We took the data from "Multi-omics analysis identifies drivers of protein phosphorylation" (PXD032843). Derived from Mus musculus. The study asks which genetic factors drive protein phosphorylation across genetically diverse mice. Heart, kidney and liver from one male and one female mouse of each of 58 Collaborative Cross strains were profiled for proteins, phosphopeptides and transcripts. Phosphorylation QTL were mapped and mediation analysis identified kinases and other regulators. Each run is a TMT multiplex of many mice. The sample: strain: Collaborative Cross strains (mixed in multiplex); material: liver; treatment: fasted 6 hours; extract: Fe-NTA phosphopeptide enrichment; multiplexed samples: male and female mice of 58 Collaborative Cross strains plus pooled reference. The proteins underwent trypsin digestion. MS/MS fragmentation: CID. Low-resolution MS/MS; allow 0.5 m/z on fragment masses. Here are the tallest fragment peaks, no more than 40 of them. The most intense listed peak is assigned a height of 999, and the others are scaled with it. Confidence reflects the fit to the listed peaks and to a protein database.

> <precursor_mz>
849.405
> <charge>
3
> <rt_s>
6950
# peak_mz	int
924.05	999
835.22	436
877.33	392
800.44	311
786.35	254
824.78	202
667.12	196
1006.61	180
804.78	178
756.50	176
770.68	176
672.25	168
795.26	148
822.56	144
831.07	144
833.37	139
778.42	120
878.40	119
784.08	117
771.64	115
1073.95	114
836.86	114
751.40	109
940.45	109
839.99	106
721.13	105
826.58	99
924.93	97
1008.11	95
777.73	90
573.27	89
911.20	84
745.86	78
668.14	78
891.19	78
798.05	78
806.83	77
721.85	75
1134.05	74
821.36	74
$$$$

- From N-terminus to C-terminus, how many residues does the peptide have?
  Length: 19 residues.

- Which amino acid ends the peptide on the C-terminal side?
  Arginine (R)

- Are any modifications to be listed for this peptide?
  Yes, record a TMT 6/10/11-plex tag on the N-terminus, carbamidomethylation on C2 and phosphorylation on S8.

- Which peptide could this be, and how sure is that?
  (+229.16)-DC(+57.02)LFENHS(+79.97)EVEPLPGIQPR
Conf.: confident

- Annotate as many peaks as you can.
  {"y6": 667.12, "y8": 877.33, "y9": 1006.61, "b7 2+": 573.27, "b10 2+": 770.68, "b11 2+": 835.22, "b13 2+": 940.45, "b16 2+": 1073.95, "y14-H3PO4 2+": 777.73, "b9-H3PO4 2+": 672.25, "b10-H3PO4 2+": 721.85, "b11-H3PO4 2+": 786.35, "y6 isotope": 668.14, "y8 isotope": 878.40}